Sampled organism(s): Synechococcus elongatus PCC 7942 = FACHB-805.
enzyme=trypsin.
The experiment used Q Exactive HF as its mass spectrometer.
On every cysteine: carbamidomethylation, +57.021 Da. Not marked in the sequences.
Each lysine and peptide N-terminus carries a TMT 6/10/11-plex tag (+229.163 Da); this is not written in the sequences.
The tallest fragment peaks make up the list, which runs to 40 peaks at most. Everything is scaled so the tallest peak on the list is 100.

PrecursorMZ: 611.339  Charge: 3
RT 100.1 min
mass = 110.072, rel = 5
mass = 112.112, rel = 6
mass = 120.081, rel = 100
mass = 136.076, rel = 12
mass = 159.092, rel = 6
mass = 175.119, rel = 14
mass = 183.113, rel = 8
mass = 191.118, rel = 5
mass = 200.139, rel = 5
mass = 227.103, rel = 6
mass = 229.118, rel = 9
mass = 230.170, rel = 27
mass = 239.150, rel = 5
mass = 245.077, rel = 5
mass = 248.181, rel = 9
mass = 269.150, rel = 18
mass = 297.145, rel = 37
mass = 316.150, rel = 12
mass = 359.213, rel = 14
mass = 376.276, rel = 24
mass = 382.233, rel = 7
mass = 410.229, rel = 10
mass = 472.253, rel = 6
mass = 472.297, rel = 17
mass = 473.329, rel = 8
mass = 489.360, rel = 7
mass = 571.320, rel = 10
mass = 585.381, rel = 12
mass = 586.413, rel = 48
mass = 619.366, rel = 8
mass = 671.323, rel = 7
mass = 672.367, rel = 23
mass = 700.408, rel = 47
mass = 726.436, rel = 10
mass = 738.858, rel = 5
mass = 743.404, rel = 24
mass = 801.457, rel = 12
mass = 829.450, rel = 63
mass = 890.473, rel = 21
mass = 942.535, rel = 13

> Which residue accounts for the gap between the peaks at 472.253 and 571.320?
Difference 99.067, in line with valine (V) (residue mass 99.068).

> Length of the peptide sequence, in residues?
The peptide has 14 residues.

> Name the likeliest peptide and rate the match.
EILDEIFATVRPEA
Probability correct: 99%

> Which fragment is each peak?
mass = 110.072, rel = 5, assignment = unassigned
mass = 112.112, rel = 6, assignment = unassigned
mass = 120.081, rel = 100, assignment = immonium F
mass = 136.076, rel = 12, assignment = unassigned
mass = 159.092, rel = 6, assignment = unassigned
mass = 175.119, rel = 14, assignment = unassigned
mass = 183.113, rel = 8, assignment = unassigned
mass = 191.118, rel = 5, assignment = unassigned
mass = 200.139, rel = 5, assignment = unassigned
mass = 227.103, rel = 6, assignment = internal PE
mass = 229.118, rel = 9, assignment = internal LD
mass = 230.170, rel = 27, assignment = intact tag
mass = 239.150, rel = 5, assignment = unassigned
mass = 245.077, rel = 5, assignment = internal DE
mass = 248.181, rel = 9, assignment = unassigned
mass = 269.150, rel = 18, assignment = unassigned
mass = 297.145, rel = 37, assignment = unassigned
mass = 316.150, rel = 12, assignment = y3
mass = 359.213, rel = 14, assignment = b1
mass = 376.276, rel = 24, assignment = unassigned
mass = 382.233, rel = 7, assignment = unassigned
mass = 410.229, rel = 10, assignment = unassigned
mass = 472.253, rel = 6, assignment = y4
mass = 472.297, rel = 17, assignment = b2
mass = 473.329, rel = 8, assignment = unassigned
mass = 489.360, rel = 7, assignment = unassigned
mass = 571.320, rel = 10, assignment = y5
mass = 585.381, rel = 12, assignment = b3
mass = 586.413, rel = 48, assignment = unassigned
mass = 619.366, rel = 8, assignment = unassigned
mass = 671.323, rel = 7, assignment = unassigned
mass = 672.367, rel = 23, assignment = y6
mass = 700.408, rel = 47, assignment = b4
mass = 726.436, rel = 10, assignment = unassigned
mass = 738.858, rel = 5, assignment = unassigned
mass = 743.404, rel = 24, assignment = y7
mass = 801.457, rel = 12, assignment = a5
mass = 829.450, rel = 63, assignment = b5
mass = 890.473, rel = 21, assignment = y8
mass = 942.535, rel = 13, assignment = b6